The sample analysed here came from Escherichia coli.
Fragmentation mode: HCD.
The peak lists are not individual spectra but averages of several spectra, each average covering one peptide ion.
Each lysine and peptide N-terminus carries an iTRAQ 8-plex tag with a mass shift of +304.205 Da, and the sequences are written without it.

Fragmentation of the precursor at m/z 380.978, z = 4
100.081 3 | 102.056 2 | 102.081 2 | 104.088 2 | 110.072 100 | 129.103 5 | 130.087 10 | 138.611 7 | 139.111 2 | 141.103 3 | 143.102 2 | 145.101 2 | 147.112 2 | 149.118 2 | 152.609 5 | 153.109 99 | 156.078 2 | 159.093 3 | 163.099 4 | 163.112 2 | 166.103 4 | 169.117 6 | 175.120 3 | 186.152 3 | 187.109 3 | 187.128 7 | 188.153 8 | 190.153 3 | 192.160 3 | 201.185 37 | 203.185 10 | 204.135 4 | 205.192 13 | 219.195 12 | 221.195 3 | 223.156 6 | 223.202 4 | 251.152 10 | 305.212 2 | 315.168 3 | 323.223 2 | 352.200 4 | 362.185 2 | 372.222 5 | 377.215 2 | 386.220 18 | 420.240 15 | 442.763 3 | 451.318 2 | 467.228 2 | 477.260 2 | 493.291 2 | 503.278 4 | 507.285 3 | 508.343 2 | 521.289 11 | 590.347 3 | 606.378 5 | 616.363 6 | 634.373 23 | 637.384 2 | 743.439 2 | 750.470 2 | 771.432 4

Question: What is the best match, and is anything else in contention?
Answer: {"DTLHLEGK": "99%"}

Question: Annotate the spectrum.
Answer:
- E immonium, 102.056
- H immonium, 110.072
- cleaved tag, 305.212
- int TLH, 352.200
- b4-H2O++, 377.215
- b4++, 386.220
- b1, 420.240
- b5++, 442.763
- y1, 451.318
- a2, 493.291
- b2-H2O, 503.278
- b6++, 507.285
- y2, 508.343
- b2, 521.289
- a3, 606.378
- b3-H2O, 616.363
- b3, 634.373
- y3, 637.384
- a4, 743.439
- y4, 750.470
- b4, 771.432

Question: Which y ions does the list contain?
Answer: y1, y2, y3 and y4.

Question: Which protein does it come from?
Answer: Small ribosomal subunit protein bS1 (rpsA, P0AG67), residues 143 to 150.

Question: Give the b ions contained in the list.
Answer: b1, b2, b3, b4, b5 and b6.